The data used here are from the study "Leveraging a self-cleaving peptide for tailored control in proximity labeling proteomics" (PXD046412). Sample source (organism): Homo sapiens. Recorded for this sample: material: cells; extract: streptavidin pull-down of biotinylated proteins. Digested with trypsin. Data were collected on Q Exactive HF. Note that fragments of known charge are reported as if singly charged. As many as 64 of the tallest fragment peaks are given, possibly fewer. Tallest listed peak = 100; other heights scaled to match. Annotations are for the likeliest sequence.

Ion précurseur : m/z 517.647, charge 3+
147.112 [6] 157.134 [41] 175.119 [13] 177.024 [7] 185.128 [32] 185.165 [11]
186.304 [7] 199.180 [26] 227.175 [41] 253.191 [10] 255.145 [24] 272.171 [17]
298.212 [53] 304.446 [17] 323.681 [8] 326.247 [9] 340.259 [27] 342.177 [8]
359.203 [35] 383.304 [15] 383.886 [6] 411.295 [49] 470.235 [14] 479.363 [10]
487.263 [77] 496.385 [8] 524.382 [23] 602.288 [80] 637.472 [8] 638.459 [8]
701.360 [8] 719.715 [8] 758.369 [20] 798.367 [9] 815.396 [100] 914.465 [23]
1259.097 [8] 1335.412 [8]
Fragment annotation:
- 157.13: a2
- 175.12: y1
- 185.13: b2
- 199.18: internal-LL-CO
- 227.18: internal-LL
- 255.15: y2-NH3
- 272.17: y2
- 298.21: b3
- 340.26: internal-LLL
- 342.18: y3-NH3
- 359.20: y3
- 383.30: a4
- 411.30: b4
- 470.24: y4-NH3
- 487.26: y4
- 496.39: a5
- 524.38: b5
- 602.29: y5
- 637.47: b6
- 701.36: y6
- 758.37: y7
- 798.37: y8-NH3
- 815.40: y8
- 914.47: y9
Match: ALLLLLVGGVDQSPR (confidence 99%)
Modified residues: none
Molecular formula: C70H123N19O20
Intensity explained: 86%
Protein: DNA replication licensing factor MCM7 (MCM7, P33993)
Precursor neutral mass: 1549.919 Da